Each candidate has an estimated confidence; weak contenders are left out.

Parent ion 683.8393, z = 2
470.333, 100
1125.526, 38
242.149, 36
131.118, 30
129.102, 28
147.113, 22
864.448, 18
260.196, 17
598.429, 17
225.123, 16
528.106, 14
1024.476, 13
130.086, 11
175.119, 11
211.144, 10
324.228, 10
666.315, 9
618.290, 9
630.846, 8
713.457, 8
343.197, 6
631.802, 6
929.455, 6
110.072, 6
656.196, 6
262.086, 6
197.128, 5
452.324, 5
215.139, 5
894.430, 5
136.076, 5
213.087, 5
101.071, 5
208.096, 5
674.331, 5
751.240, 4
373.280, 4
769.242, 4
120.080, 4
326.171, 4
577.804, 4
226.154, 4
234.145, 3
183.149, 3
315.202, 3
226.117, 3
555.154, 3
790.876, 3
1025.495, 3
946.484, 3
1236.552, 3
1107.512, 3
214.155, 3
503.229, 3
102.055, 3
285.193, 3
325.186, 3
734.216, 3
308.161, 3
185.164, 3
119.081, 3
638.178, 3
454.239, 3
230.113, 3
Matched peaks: Q immonium 101.071, y1-H2O 129.102, y1-NH3 130.086, y1 147.113, int PL-CO 183.149, int PL 211.144, a2 214.155, b2-NH3 225.123, int KP 226.154, int QT 230.113, b2 242.149, y2 260.196, int TC[+57.0215] 262.086, a3 315.202, int PLL 324.228, b3-H2O 325.186, b3-NH3 326.171, b3 343.197, y3 373.280, y4-H2O 452.324, y4 470.333, b4 503.229, int TC[+57.0215]C[+47.9847]D 528.106, int C[+57.0215]C[+47.9847]DK 555.154, y5 598.429, y10-H2O++ 618.290, y6 713.457, b6-H2O 751.240, b6 769.242, y7 864.448, y8 1024.476, y9-H2O 1107.512, y9 1125.526, y10-NH3 1236.552
ID: LQTC[+57.0215]C[+47.9847]DKPLLK 90%
Modified residues: carbamidomethylation on C4 and trioxidation on C5 | Elemental formula: C56H99N15O20S2 | Explained intensity: 73% | Bond coverage: 9 of 10 | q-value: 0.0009 | Source protein: Albumin (Alb, P07724) | Location: 299-309 | Observed mass: 1365.664 Da | Stretches of unproven order: L1-Q2

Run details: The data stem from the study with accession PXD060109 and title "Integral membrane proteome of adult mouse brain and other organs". Source species: Mus musculus. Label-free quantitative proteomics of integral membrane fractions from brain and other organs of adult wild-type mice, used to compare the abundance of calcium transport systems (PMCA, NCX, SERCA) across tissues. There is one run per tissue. Sample conditions: genotype: wild type; material: lung; extract: integral membrane fraction (carbonate-extracted); time: adult. Proteolysis was carried out with trypsin.